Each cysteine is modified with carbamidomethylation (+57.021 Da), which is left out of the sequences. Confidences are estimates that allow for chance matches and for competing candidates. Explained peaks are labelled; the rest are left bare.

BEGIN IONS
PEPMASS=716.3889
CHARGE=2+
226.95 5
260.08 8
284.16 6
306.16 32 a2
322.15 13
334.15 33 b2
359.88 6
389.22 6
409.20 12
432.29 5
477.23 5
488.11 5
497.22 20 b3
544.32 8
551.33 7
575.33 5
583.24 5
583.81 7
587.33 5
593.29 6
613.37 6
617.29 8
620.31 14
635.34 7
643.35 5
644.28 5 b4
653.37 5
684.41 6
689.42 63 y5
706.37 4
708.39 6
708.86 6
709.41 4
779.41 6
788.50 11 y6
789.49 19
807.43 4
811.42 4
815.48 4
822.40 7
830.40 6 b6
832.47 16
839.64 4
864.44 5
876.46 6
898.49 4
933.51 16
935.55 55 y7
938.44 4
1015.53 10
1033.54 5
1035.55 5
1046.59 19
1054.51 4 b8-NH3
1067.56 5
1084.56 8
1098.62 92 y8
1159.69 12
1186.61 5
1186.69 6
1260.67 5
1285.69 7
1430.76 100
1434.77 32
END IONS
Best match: FWYFVSQLK[+86.0368]K
Probability correct: 80%
Close rivals: FWYFVSQLKK[+86.0368] (confidence 5%)
Too few site-determining ions to place the modification firmly.
Species: Mus musculus
Precursor neutral mass: 1430.763 Da

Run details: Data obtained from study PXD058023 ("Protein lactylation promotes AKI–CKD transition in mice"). The material is from Mus musculus. The sample: material: kidney. Proteolysis: trypsin. The instrument in this experiment was timsTOF Pro. The software merged each recognised isotope cluster into one peak at charge 1.